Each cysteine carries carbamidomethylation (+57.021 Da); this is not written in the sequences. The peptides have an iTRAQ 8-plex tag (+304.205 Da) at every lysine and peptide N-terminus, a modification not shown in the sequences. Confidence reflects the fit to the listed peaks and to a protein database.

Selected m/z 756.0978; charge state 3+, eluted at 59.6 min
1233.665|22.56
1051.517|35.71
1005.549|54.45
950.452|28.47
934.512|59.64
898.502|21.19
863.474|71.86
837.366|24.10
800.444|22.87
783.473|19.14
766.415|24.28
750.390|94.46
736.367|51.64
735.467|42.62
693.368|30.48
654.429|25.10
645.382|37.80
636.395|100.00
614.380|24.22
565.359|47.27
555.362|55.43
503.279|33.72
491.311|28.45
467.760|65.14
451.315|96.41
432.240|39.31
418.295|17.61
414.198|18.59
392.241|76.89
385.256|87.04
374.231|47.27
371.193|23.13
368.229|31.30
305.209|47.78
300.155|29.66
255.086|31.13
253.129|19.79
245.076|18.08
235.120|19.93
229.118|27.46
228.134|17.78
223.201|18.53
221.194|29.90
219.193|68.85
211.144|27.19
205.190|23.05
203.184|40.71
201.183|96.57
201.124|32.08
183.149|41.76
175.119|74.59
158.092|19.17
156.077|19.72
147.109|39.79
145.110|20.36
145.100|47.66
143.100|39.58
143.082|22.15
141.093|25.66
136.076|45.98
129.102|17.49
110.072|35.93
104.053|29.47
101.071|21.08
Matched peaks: 451.315 (y1) | 565.359 (y2) | 636.395 (y3) | 735.467 (y4) | 392.241 (b1) | 491.311 (b2) | 693.368 (b4) | 750.390 (b5) | 863.474 (b6) | 934.512 (b7) | 1005.549 (b8) | 1233.665 (b10) | 300.155 (ALD internal) | 371.193 (AALD internal) | 414.198 (DLNA internal) | 305.209 (tag ion)
Sequences that fit: {"SVSDGIAALDLNAVANK": "99%"}
Mass error: -3.3 ppm
Bonds covered: 12 of 16
Protein match: Apolipoprotein B-100 (APOB, P04114)
Residues: 3830-3846
Species: Homo sapiens
Neutral mass: 2265.272 Da

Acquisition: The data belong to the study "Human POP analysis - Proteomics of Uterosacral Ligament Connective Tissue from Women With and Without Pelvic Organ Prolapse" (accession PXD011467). The sample is from Homo sapiens. Experimental condition: material: uterosacral ligament connective tissue. Enzymatic digestion was performed using trypsin. Spectra from Q Exactive.